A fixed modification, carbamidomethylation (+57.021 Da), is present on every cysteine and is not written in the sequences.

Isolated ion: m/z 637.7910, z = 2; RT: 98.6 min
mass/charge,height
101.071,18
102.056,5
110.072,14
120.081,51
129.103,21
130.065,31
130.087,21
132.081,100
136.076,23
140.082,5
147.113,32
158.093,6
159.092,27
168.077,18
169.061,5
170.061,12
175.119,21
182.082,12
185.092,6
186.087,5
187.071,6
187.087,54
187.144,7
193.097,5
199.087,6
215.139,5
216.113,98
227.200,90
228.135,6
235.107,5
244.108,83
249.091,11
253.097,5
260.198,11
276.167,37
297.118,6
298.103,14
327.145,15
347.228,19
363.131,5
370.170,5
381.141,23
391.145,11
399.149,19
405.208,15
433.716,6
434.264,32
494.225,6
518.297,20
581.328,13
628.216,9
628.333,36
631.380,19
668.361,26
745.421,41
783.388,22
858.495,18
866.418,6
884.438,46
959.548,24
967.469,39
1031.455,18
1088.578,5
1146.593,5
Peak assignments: y1 +K = 147.113; y2 +L = 260.198; y3 +S = 347.228; y4 +S = 434.264; y5 +F = 581.328; y6 +S = 668.361; y7 +D = 783.388; y8 +T = 884.438; b2 +GW = 244.108; b3 +M[+15.9949] = 391.145; y1-H2O = 129.103; y1-NH3 = 130.087; y8-H2O = 866.418; y8-H2O^2 = 433.716; y9-CH4SO = 967.469; b3-CH4SO = 327.145; a2 = 216.113; imm F = 120.081; imm W = 159.092
Peptide: GWM[+15.9949]TDSFSSLK
Confidence: 99%
PTMs: oxidation on M3; Chemical formula: C56H83N13O19S; Monoisotopic mass: 1273.5649 Da; Share of listed intensity explained: 42%; Cleavages seen: 9 of 10; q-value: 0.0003; Source protein: Apolipoprotein C-III (APOC3, P12279)

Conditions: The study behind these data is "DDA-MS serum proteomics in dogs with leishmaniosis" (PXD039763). Source organism: Canis lupus familiaris. Experimental condition: material: serum; extract: SCX elution 100 mM NH4HCO3. Protease: trypsin. Mass spectrometer: Q Exactive.